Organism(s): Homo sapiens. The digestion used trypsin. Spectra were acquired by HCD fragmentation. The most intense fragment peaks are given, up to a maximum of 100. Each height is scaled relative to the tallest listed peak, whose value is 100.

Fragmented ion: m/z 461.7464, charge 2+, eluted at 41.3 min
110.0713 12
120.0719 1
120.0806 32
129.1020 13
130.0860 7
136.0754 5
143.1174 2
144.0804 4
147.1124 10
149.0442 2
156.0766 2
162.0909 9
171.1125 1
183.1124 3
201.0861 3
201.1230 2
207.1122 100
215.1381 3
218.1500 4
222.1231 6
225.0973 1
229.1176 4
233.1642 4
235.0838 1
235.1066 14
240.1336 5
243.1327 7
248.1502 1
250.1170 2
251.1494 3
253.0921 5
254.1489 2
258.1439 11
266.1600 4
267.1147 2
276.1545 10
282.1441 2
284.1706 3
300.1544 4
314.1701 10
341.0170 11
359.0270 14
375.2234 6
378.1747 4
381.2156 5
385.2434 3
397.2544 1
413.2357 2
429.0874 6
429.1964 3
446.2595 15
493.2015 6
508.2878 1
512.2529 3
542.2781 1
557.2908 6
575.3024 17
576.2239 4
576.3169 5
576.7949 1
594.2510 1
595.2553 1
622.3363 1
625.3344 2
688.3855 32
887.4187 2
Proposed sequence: SFIEAVEK
P(correct): 99%
Mods: none
Precursor mass error: -2.7 ppm
Intensity explained: 67%
Backbone bonds with an ion: 6 of 7
Protein match: Beta-galactosidase-1-like protein 3 (GLB1L3, Q8NCI6)
Location: 192-199
Protein's organism: Homo sapiens
Observed mass: 921.478 Da
Peak identities: 120.0806 (imm. F), 129.1020 (y1-H2O), 130.0860 (y1-NH3), 143.1174 (AV-CO internal), 147.1124 (y1), 171.1125 (AV internal), 201.0861 (EA internal), 201.1230 (VE-CO internal), 207.1122 (a2), 215.1381 (IE-CO internal), 229.1176 (VE internal), 235.1066 (b2), 243.1327 (IE internal), 258.1439 (y2-H2O), 276.1545 (y2), 282.1441 (EAV-H2O internal), 300.1544 (EAV internal), 314.1701 (IEA internal), 375.2234 (y3), 413.2357 (IEAV internal), 429.1964 (EAVE internal), 446.2595 (y4), 557.2908 (y5-H2O), 575.3024 (y5), 688.3855 (y6)